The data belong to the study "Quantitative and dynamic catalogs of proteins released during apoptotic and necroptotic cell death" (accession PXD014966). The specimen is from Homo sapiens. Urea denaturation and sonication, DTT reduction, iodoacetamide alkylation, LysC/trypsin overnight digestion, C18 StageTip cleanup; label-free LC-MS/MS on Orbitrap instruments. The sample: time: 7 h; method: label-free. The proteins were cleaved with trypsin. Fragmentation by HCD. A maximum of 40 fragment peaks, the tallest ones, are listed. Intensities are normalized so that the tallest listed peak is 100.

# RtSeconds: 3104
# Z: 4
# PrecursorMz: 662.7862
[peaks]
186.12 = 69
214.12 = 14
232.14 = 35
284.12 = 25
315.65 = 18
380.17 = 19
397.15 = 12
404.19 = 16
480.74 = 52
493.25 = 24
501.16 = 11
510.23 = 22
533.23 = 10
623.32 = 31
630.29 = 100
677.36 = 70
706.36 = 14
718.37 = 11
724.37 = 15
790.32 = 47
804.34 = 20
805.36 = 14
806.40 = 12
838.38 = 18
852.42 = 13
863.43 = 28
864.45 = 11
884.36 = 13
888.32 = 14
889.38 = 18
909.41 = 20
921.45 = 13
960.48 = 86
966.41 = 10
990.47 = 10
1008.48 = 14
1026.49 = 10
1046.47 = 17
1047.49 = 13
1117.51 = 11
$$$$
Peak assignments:
  838.38 y8
  909.41 y9 +A
  1046.47 y10 +H
  1117.51 y11 +A
  804.34 y15++
  884.36 y16++ +C[Carbamidomethyl]
  380.17 b3 +NQH
  493.25 b4 +I
  718.37 b6 +PQ
Proposed sequence: NQHIPQYC[Carbamidomethyl]GSC[Carbamidomethyl]WAHASTSAMADR
Confidence: fairly confident, 90%
Matched intensity: 16%
Backbone bonds with an ion: 9 of 22
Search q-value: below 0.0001
Organism: Homo sapiens
Order not fixed by the main ion series: N1-H3, P5-Q6, G9-W12, S16-R23
Further peaks fit a co-eluting peptide: DSGHLLTQSSPGEPTGFQK, 3+, precursor 662.66. Ions: b4 397.15, b5 510.23, b6 623.32, y6 677.36, b7 724.37, y7 806.40, b8 852.42, y8 863.43, y9 960.48, b10 1026.49